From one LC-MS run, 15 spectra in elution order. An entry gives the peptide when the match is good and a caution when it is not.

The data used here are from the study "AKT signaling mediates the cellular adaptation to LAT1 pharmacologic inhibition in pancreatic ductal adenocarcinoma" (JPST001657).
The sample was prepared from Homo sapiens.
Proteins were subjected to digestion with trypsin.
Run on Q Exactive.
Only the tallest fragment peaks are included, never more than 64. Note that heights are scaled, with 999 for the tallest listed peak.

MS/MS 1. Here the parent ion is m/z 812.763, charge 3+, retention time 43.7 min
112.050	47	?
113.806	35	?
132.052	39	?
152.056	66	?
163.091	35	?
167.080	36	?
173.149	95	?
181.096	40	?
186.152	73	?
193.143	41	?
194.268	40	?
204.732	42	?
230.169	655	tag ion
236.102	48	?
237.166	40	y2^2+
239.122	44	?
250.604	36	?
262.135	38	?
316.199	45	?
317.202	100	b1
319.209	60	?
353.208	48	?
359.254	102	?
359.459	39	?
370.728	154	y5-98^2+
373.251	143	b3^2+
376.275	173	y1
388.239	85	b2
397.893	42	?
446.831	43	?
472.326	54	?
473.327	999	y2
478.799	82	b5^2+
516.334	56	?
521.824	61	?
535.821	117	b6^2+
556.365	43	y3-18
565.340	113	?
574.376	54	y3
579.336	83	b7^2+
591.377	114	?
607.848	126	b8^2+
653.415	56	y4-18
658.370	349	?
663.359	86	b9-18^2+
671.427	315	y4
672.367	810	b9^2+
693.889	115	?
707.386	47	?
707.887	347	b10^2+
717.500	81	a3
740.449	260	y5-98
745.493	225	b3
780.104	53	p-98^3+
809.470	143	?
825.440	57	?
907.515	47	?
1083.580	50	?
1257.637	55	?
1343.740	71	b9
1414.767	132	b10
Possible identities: {"(tmt)-SAK(tmt)PNNSGEAPSS(ph)PTPK(tmt)": "confident, 98%"}
Theoretical neutral mass: 2435.2666 Da; From protein: DNA ligase 3 (LIG3, P49916)

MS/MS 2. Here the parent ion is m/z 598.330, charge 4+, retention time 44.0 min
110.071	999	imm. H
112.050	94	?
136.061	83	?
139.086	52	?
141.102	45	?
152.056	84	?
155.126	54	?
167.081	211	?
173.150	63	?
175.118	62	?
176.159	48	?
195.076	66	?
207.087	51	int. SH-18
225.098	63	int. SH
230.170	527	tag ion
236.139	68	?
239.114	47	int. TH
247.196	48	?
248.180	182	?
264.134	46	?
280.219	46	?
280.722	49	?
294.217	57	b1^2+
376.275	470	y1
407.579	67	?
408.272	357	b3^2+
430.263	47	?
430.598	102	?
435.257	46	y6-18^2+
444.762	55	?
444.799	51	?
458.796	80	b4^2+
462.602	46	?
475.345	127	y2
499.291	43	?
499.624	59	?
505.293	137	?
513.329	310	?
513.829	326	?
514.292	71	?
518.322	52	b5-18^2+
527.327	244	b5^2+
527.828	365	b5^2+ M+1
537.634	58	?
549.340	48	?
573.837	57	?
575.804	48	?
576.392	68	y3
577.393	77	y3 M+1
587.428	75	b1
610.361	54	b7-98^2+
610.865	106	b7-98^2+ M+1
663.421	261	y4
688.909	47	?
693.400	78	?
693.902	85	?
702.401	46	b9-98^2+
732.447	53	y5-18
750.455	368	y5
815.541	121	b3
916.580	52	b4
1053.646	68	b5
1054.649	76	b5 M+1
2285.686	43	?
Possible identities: {"(tmt)-K(tmt)IDTHPS(ph)PSHSSTVK(tmt) as its M+2 isotope": "fairly confident, 95%"}
Theoretical neutral mass: 2387.2819 Da; From protein: THO complex subunit 2 (THOC2, Q8NI27)

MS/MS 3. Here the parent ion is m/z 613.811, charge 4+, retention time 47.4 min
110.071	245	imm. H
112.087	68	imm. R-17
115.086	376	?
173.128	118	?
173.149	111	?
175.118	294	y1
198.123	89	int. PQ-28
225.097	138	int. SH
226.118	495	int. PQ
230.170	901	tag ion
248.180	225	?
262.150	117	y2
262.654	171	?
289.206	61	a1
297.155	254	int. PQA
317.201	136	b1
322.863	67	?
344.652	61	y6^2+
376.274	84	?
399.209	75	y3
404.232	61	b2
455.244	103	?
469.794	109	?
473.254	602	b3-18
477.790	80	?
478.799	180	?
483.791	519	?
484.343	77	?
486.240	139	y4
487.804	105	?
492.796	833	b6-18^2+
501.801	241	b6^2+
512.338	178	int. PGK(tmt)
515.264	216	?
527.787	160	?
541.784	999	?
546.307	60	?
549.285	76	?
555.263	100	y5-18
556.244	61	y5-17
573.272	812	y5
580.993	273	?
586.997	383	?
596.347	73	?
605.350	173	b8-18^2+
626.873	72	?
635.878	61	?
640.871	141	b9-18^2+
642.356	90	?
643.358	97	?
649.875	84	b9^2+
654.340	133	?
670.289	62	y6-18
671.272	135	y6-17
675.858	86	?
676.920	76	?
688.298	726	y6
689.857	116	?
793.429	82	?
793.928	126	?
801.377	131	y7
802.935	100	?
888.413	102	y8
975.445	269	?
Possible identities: {"(tmt)-SSSPGK(tmt)PQAVS(ph)SLN(deam)SSHSR": "leaning, 80%", "(tmt)-SSS(ph)PGK(tmt)PQAVSSLNSSHSR as its M+1 isotope": "doubtful, 10%"}
From protein: AF4/FMR2 family member 4 (AFF4, Q9UHB7)

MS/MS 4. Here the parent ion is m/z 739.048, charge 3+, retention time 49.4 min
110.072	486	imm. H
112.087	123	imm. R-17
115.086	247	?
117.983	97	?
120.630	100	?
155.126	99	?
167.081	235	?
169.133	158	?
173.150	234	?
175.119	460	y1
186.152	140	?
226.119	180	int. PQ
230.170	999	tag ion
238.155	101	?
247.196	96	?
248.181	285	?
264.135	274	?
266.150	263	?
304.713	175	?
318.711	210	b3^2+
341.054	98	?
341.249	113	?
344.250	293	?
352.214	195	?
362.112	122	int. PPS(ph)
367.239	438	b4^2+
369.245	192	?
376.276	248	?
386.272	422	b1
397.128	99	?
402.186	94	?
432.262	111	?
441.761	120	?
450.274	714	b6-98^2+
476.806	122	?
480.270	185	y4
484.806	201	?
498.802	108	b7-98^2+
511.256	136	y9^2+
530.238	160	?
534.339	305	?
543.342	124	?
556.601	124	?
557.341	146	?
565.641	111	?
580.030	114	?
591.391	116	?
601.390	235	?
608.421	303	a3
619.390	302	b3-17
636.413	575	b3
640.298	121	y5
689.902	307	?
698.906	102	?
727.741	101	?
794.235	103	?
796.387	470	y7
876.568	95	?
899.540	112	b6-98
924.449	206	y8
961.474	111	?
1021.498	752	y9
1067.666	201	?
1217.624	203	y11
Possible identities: {"(tmt)-RLHPPS(ph)PVPQGVC(cam)PAHR as its M+1 isotope": "confident, 99%"}
Theoretical neutral mass: 2213.1244 Da; From protein: E3 ubiquitin-protein ligase TRIM11 (TRIM11, Q96F44)

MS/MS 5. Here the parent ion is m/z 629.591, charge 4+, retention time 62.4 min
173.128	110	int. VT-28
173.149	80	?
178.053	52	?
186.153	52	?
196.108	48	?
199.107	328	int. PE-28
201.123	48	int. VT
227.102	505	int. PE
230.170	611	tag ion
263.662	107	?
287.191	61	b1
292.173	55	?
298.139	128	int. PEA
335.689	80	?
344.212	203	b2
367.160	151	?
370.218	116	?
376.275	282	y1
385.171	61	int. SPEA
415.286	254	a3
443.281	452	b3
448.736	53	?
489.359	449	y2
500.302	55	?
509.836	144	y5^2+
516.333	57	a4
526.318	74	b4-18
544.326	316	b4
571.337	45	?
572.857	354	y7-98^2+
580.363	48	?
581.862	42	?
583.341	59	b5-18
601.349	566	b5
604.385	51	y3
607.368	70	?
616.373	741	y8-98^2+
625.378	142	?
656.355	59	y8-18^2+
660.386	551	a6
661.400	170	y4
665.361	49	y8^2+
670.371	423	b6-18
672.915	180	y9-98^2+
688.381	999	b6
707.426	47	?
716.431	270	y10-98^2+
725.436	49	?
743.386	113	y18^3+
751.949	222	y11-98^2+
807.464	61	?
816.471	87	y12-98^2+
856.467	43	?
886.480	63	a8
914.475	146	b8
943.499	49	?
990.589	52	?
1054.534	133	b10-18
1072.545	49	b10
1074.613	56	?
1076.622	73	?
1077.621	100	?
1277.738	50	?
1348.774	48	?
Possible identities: {"(tmt)-GGVTGSPEASISGS(ph)K(tmt)GDLK(tmt) as its M+1 isotope": "leaning, 75%", "(tmt)-GGVTGSPEASIS(ph)GSK(tmt)GDLK(tmt) as its M+1 isotope": "doubtful, 20%"}
The fragments leave the site open.
From protein: Neuroblast differentiation-associated protein AHNAK (AHNAK, Q09666)

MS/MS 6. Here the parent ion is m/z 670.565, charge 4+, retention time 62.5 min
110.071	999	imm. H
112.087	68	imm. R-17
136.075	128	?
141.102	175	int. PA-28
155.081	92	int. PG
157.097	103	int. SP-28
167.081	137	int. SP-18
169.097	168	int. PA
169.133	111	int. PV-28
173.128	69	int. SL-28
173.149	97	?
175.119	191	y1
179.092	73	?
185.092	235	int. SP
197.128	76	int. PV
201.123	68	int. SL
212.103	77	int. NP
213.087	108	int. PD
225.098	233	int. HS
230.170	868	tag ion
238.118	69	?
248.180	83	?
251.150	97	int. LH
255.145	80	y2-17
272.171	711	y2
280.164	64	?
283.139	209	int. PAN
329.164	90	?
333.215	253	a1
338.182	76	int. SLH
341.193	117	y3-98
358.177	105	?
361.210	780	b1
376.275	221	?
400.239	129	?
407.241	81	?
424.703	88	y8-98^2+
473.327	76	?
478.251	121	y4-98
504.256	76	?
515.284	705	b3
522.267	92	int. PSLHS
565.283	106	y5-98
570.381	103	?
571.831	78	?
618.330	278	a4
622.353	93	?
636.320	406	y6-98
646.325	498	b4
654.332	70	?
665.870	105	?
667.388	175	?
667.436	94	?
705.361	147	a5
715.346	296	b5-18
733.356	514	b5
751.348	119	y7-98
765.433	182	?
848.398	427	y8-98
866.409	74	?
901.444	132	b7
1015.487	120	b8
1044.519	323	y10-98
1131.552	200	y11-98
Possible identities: {"(tmt)-MPGMSPANPSLHSPVPDASHS(ph)PR as its M+1 isotope": "confident, 98%"}
Theoretical neutral mass: 2677.2345 Da; From protein: Mediator of RNA polymerase II transcription subunit 14 (MED14, O60244)

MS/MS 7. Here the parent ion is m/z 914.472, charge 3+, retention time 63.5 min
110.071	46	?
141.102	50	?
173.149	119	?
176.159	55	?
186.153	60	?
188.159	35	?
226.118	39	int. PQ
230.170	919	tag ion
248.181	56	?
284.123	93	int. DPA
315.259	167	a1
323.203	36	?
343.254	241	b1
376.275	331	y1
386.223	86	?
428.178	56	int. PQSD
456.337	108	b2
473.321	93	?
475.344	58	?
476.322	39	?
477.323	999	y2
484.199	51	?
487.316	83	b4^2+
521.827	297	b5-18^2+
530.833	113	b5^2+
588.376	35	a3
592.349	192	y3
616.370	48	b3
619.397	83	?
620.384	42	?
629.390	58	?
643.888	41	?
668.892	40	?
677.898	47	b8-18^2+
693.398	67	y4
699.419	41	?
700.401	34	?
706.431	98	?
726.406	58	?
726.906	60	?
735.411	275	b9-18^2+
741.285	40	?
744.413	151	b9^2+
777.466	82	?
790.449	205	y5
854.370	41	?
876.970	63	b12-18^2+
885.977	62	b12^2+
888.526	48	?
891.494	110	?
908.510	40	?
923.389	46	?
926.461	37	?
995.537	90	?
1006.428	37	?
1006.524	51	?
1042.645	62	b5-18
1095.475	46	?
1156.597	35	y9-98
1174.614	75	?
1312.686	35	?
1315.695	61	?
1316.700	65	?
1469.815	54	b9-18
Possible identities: {"(tmt)-ILC(cam)K(tmt)SPQSDPADT(ph)PTN(deam)TK(tmt)": "fairly confident, 90%"}
Theoretical neutral mass: 2740.3963 Da; From protein: Proliferation marker protein Ki-67 (MKI67, P46013)

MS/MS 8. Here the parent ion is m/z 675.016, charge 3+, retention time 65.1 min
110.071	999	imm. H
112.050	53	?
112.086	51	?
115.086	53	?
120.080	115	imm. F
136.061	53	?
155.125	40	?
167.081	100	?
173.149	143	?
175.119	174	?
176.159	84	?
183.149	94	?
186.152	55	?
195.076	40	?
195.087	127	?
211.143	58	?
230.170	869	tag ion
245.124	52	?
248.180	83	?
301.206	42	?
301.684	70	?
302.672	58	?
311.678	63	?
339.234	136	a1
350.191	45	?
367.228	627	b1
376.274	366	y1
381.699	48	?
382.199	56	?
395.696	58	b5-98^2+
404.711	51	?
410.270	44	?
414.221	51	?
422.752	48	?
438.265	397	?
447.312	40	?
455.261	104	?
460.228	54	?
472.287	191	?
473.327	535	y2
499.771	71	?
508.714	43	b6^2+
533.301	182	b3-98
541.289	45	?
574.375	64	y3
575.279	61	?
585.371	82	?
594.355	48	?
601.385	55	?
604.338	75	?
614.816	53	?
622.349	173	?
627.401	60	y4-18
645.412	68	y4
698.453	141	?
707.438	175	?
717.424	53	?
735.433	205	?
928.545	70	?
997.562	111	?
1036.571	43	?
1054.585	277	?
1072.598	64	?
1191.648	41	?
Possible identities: {"(tmt)-HPS(ph)PC(cam)QFTIATPK(tmt) as its M+1 isotope": "fairly confident, 95%"}
Theoretical neutral mass: 2021.0211 Da; From protein: Histone-lysine N-methyltransferase 2D (KMT2D, O14686)

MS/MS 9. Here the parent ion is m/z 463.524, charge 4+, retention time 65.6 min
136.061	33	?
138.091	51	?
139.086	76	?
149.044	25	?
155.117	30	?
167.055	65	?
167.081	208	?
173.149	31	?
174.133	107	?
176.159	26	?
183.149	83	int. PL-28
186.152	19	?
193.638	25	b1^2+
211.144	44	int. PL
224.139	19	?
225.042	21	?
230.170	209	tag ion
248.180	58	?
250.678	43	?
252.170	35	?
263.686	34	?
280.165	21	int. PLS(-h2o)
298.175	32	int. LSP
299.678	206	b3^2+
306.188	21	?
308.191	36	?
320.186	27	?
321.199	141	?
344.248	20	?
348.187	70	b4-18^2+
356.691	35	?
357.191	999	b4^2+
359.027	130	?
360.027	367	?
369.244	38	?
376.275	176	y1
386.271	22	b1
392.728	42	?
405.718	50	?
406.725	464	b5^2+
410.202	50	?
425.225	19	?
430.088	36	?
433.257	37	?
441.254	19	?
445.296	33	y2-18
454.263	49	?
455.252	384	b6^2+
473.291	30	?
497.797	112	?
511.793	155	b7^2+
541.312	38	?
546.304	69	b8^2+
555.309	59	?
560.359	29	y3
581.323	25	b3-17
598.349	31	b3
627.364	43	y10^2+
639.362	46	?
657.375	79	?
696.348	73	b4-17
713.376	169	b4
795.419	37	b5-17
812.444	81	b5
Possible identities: {"(tmt)-RPDDVPLS(-h2o)LSPSK(tmt)": "tentative, 40%", "(tmt)-RPDDVPLSLS(-h2o)PSK(tmt)": "tentative, 40%", "(tmt)-RPDDVPLSLSPS(-h2o)K(tmt)": "doubtful, 5%"}
The fragments leave the site open.
From protein: Leucine-rich repeat and WD repeat-containing protein 1 (LRWD1, Q9UFC0)

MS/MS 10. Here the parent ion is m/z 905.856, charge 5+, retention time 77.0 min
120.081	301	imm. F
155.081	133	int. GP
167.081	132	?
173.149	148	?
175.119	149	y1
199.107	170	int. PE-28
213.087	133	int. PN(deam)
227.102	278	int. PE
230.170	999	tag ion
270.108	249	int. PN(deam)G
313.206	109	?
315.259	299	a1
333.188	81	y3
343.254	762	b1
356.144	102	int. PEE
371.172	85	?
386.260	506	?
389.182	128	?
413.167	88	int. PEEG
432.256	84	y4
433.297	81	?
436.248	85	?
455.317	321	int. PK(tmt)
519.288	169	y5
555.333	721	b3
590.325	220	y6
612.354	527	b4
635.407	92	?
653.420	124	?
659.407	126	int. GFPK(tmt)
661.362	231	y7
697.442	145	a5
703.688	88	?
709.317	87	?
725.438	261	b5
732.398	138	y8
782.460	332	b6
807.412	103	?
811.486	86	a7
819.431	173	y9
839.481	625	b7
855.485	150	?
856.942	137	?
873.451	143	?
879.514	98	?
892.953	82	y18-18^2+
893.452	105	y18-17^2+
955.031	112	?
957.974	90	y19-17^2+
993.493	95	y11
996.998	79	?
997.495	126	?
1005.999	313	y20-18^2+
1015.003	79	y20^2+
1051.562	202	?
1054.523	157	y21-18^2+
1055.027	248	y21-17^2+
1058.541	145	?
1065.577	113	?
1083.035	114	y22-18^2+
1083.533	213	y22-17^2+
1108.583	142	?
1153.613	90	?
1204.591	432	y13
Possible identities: {"(tmt)-LPN(deam)GLGGPNGFPK(tmt)PT(ph)PEEGPPELNRQSPNSSSAAASVASR as its M+1 isotope": "fairly confident, 90%"}
Theoretical neutral mass: 4523.2488 Da; From protein: Probable E3 ubiquitin-protein ligase IRF2BPL (IRF2BPL, Q9H1B7)

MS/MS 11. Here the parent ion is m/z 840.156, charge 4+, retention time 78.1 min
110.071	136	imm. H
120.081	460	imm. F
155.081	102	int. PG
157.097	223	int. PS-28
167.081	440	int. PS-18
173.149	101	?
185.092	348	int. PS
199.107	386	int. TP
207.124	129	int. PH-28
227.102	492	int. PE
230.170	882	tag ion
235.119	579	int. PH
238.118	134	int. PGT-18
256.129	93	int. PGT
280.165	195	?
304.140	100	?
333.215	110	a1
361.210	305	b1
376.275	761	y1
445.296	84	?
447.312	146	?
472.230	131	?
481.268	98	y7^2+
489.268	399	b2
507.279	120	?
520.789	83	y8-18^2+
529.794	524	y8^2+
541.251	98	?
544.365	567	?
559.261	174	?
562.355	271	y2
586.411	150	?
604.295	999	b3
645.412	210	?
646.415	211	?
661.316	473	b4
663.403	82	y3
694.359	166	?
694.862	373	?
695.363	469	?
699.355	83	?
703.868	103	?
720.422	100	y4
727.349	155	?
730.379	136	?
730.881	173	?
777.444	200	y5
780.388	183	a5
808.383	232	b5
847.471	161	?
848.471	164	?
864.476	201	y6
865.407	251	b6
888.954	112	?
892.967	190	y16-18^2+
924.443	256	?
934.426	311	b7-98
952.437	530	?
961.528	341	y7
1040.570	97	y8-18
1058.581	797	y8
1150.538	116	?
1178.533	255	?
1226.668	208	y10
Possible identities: {"(tmt)-MQN(deam)GFGS(ph)PEPSLPGTPHSPAPPSGGTWK(tmt)": "fairly confident, 90%"}
Theoretical neutral mass: 3356.5943 Da; From protein: Zinc finger protein 687 (ZNF687, Q8N1G0)

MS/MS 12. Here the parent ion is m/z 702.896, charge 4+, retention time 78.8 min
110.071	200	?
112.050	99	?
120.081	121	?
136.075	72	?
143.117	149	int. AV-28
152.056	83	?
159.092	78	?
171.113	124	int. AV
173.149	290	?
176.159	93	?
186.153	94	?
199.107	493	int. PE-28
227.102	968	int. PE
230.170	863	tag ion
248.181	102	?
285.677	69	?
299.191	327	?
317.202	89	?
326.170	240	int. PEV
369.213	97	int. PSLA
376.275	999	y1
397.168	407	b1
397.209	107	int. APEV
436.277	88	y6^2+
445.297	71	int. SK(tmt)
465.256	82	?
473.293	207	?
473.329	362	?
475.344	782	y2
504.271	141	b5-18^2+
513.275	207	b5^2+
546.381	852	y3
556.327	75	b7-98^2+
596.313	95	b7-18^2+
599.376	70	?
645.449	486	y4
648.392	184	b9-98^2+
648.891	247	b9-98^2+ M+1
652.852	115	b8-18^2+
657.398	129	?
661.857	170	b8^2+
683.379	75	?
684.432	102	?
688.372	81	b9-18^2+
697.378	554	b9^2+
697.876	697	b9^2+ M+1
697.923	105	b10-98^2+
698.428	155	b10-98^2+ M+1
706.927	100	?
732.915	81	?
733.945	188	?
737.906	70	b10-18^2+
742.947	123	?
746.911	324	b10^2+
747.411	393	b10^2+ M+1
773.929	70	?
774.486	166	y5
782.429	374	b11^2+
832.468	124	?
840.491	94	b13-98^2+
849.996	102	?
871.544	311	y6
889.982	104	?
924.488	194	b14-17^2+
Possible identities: {"(tmt)-S(ph)PSSK(tmt)PSLAVAVDSAPEVAVK(tmt) as its M+2 isotope": "fairly confident, 85%", "(tmt)-SPS(ph)SK(tmt)PSLAVAVDSAPEVAVK(tmt) as its M+2 isotope": "doubtful, 10%"}
The fragments leave the site open.
Theoretical neutral mass: 2805.5498 Da; From protein: Pre-mRNA-processing factor 17 (CDC40, O60508)

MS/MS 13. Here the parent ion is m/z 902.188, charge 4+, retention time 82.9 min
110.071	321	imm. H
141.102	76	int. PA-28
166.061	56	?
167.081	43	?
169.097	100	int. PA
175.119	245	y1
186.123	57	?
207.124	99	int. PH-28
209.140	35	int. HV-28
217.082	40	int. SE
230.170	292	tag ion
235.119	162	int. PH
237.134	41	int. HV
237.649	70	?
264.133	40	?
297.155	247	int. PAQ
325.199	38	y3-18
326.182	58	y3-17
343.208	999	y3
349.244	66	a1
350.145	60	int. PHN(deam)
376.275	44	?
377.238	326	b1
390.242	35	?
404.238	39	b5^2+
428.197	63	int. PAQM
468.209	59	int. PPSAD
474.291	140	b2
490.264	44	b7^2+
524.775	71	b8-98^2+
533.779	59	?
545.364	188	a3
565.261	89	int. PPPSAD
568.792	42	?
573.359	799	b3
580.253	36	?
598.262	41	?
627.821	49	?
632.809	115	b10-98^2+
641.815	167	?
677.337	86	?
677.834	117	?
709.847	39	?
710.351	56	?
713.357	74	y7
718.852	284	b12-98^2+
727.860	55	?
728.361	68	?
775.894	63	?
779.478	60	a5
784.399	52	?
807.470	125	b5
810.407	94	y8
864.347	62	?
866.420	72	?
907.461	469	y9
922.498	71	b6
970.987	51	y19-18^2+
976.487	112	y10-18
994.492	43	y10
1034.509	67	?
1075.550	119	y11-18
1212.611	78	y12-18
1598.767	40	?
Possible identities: {"(tmt)-FPVPHN(deam)GS(ph)SEATLPAQMSTLHVSPPPSADPAR": "fairly confident, 90%"}
Theoretical neutral mass: 3604.7224 Da; From protein: PDZ and LIM domain protein 4 (PDLIM4, P50479)

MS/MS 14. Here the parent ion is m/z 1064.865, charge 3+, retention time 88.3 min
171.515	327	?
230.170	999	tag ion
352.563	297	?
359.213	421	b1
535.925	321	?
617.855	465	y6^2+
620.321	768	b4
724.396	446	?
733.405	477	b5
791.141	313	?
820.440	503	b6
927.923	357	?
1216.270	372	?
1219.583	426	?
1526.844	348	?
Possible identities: {"(tmt)-EGFGLSENPFASLS(ph)PDEQK(tmt)DEK(tmt) as its M+1 isotope": "doubtful, 35%", "(tmt)-EGFGLSENPFAS(ph)LSPDEQK(tmt)DEK(tmt) as its M+1 isotope": "doubtful, 20%", "something else": "tentative, 45%"}
The fragments leave the site open.

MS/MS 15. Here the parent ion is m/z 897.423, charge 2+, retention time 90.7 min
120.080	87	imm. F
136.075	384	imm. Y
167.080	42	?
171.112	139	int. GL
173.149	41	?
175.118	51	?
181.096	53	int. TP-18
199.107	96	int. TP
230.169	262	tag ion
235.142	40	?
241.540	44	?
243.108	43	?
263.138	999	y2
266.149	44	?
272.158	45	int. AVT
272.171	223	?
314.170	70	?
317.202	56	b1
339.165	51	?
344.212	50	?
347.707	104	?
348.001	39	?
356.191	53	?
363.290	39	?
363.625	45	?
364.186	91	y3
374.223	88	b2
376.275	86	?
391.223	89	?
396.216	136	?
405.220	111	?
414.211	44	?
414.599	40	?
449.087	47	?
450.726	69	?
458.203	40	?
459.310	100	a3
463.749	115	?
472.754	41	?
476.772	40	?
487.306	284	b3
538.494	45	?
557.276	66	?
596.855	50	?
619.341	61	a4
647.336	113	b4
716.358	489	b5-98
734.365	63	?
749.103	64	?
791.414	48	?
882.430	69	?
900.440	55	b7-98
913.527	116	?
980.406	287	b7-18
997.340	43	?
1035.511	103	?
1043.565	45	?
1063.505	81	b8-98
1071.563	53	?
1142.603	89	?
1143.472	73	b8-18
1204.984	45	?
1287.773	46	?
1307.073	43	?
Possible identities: {"(tmt)-SGLC(cam)S(ph)PSYVAVTPF": "fairly confident, 95%"}
Theoretical neutral mass: 1792.8310 Da; From protein: Myc proto-oncogene protein (MYC, P01106)